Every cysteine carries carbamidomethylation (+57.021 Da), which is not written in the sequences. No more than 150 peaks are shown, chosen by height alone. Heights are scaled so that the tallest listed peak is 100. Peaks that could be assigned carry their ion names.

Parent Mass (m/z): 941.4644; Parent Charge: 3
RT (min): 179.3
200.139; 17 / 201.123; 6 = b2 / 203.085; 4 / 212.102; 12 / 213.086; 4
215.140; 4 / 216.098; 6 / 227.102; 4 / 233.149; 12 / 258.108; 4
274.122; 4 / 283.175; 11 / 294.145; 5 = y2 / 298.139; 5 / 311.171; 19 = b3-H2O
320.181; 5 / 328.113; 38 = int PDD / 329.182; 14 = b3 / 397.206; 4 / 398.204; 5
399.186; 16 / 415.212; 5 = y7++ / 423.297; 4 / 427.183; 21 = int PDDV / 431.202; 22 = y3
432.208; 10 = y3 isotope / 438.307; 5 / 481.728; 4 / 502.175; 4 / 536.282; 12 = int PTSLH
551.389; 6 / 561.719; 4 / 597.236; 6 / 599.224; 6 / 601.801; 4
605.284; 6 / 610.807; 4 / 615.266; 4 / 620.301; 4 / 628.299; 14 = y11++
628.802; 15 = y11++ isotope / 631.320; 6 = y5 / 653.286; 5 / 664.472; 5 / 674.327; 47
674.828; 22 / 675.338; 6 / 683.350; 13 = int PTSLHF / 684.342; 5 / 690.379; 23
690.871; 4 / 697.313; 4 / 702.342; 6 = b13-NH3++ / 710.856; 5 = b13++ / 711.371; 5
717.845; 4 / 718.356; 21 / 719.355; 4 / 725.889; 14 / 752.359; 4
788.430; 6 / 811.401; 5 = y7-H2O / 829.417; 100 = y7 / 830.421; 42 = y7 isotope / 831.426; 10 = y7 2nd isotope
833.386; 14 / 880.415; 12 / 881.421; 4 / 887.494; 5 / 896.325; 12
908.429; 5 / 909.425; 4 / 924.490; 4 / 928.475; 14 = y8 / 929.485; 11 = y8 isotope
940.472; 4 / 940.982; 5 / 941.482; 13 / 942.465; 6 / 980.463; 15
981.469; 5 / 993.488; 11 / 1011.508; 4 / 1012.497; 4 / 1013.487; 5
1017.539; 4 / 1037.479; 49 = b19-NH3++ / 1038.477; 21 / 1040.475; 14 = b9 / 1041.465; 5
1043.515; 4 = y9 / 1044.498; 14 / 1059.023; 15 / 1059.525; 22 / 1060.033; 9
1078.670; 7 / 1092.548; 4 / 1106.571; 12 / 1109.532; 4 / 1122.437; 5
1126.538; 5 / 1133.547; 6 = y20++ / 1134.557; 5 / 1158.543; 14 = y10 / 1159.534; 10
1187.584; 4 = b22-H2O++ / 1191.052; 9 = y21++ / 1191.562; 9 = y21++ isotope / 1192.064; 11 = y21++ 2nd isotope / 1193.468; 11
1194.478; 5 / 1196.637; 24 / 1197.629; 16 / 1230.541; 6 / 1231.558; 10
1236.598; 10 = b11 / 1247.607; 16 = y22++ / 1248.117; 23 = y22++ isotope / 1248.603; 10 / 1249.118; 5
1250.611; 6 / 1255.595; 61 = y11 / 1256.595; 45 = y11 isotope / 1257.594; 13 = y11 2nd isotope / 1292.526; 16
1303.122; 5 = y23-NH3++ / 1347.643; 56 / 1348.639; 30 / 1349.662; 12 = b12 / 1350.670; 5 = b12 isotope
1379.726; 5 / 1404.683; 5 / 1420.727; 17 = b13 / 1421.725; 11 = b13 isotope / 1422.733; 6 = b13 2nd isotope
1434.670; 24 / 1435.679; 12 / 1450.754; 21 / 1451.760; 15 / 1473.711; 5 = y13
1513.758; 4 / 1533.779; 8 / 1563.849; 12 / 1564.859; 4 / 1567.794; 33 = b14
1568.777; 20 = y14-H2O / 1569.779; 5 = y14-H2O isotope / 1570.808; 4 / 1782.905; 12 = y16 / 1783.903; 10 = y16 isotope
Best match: LSQLDSCVHPVLAFPDDVPTSLHFQ
Match confidence: 99%
PTMs: only the fixed ones | Calculated monoisotopic mass: 2821.3745 Da | Precursor error: -1.1 ppm | Backbone bonds with an ion: 16 of 24 | Observed mass: 2821.371 Da
Another precursor seems to contribute: MAAFDMNDPEAVVSPGGVGFDINCGVR (3+), giving b2 203.085, b3 274.122, y5 605.284, y7 833.386, b8 896.325, y8 980.463, b12 1292.526, y13 1347.643, y14 1434.670

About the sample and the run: Biological source: Homo sapiens. Experimental condition: strain: K562; treatment: none (nuclear proteome); extract: nuclear extract, FASP digest; method: label-free, SAX fractionation; fraction: SAX pH 3. Note that fragmentation was by HCD.